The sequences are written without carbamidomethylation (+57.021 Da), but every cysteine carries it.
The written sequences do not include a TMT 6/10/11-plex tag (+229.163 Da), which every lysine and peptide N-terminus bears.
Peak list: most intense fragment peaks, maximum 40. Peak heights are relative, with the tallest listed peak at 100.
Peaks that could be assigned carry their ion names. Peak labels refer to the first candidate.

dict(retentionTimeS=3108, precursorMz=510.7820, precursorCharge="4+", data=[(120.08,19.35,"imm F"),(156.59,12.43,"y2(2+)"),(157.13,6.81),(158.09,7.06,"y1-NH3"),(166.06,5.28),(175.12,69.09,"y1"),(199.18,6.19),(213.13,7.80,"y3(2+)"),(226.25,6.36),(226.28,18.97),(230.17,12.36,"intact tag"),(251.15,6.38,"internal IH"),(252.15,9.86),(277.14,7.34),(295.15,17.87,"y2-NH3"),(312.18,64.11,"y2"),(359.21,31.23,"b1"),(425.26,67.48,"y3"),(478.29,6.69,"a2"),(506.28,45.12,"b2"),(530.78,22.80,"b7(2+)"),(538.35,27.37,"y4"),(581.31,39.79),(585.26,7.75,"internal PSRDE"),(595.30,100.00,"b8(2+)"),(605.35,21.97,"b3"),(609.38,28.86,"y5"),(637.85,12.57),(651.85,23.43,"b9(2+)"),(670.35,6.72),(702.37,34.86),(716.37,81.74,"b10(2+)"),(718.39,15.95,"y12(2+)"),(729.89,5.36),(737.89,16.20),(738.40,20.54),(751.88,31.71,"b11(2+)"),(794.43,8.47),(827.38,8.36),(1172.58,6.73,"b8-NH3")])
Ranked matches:
  EFVPSRDEIEALIHR, probability 0.99
Modifications: only the fixed ones
Cleavages seen: 11 of 14
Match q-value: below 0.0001
Source protein: Unconventional myosin-X (MYO10, Q9HD67)
Location: 1683-1697
Protein's organism: Homo sapiens
Neutral mass: 2039.099 Da
Order not shown by the fragments: P4-D7

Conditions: The sample was sourced from Homo sapiens. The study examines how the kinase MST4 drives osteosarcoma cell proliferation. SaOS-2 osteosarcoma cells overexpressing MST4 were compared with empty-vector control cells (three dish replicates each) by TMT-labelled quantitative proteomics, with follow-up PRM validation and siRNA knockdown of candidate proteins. The sample: strain: SaOS-2; material: osteosarcoma cells; tmt mix: MST4 overexpression and empty vector control, three replicates each. The peptides come from proteins digested with trypsin. Note that the data were acquired on Orbitrap Fusion with HCD fragmentation.